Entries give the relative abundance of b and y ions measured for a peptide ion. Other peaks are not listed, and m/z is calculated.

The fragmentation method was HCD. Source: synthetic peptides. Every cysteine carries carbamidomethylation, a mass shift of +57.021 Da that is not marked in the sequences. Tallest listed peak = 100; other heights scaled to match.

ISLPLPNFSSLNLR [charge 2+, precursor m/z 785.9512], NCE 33
175.1190/3 y1
201.1234/10 b2
288.2030/2 y2
314.2074/1 b3
402.2459/3 y3
411.2602/8 b4
515.3300/2 y4
524.2827/68 y9(2+)
580.8248/7 y10(2+)
602.3621/6 y5
629.3511/13 y11(2+)
685.8932/11 y12(2+)
689.3940/14 y6
836.4625/11 y7
950.5054/10 y8
1047.5582/100 y9
1160.6422/8 y10
1257.6949/47 y11
1370.7791/1 y12
1457.8110/1 y13

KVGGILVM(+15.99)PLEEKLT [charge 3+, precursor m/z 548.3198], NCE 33
120.0655/21 y1
228.1707/4 b2
233.1496/8 y2
284.6945/5 b6(2+)
285.1921/3 b3
334.2287/19 b7(2+)
342.2136/5 b4
361.2445/17 y3
407.7464/25 b8(2+)
415.2369/44 y7(2+)
455.2976/33 b5
488.7546/12 y8(2+)
490.2871/13 y4
568.3817/96 b6
619.3297/22 y5
667.4501/100 b7
732.4138/7 y6
814.4855/21 b8
829.4666/46 y7
976.5020/4 y8

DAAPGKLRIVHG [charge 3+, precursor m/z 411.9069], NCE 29
187.0713/38 b2
213.0982/11 y2
258.1085/7 b3
440.2798/11 y8(2+)
488.8062/100 y9(2+)
524.3247/32 y10(2+)
559.8433/2 y11(2+)
581.3518/1 y5
694.4359/3 y6
879.5523/4 y8

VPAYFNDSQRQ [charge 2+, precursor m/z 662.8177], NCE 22
147.0764/3 y1
197.1284/8 b2
268.1656/8 b3
303.1775/2 y2
431.2361/10 y3
518.2681/8 y4
529.2385/2 y8(2+)
564.7571/3 y9(2+)
578.2973/5 b5
589.7831/7 b10(2+)
613.2834/100 y10(2+)
633.2951/5 y5
692.3402/2 b6
747.3380/12 y6
807.3672/5 b7
894.4064/22 y7
1057.4697/15 y8
1128.5068/17 y9
1178.5588/2 b10
1225.5596/3 y10

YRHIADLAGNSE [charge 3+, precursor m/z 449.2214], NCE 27
148.0604/66 y1
229.1190/8 b3(2+)
235.0925/43 y2
285.6610/9 b4(2+)
320.1717/7 b2
321.1795/15 b5(2+)
378.6930/90 b6(2+)
435.2350/100 b7(2+)
457.2306/38 b3
470.7536/86 b8(2+)
499.2643/68 b9(2+)
556.2858/51 b10(2+)
570.3147/18 b4
591.7968/7 y11(2+)
599.8018/48 b11(2+)
641.3518/14 b5
756.3787/46 b6
869.4628/22 b7
940.4999/14 b8
997.5214/25 b9
1111.5643/2 b10

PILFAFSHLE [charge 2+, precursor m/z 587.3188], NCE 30
211.1441/100 b2
324.2282/31 b3
398.2034/22 y3
457.2502/15 b8(2+)
471.2966/5 b4
485.2354/21 y4
632.3038/17 y5
703.3409/55 y6
850.4094/51 y7
963.4935/89 y8
1076.5775/8 y9

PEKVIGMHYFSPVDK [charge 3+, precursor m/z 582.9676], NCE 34
147.1128/71 y1
227.1026/51 b2
262.1397/100 y2
355.1976/19 b3
446.7391/21 b8(2+)
454.2660/28 b4
458.2609/70 y4
496.7455/27 y8(2+)
528.2708/10 b9(2+)
545.2930/42 y5
645.3210/9 b11(2+)
647.3184/21 y11(2+)
692.3614/42 y6
696.8527/24 y12(2+)
755.4120/19 b7
760.9001/10 y13(2+)
855.4247/54 y7
892.4709/9 b8
992.4836/8 y8
1180.5455/20 y10
1293.6296/9 y11

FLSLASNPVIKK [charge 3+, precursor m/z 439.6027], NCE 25
147.1128/3 y1
261.1598/20 b2
275.2078/6 y2
292.7101/9 y5(2+)
348.1918/4 b3
349.7316/2 y6(2+)
388.2918/7 y3
393.2476/4 y7(2+)
428.7662/20 y8(2+)
485.3082/13 y9(2+)
487.3603/2 y4
528.8242/100 y10(2+)
532.3130/1 b5
584.4130/19 y5
585.3663/15 y11(2+)
698.4559/5 y6
733.3879/1 b7
785.4880/14 y7
856.5251/28 y8
969.6091/1 y9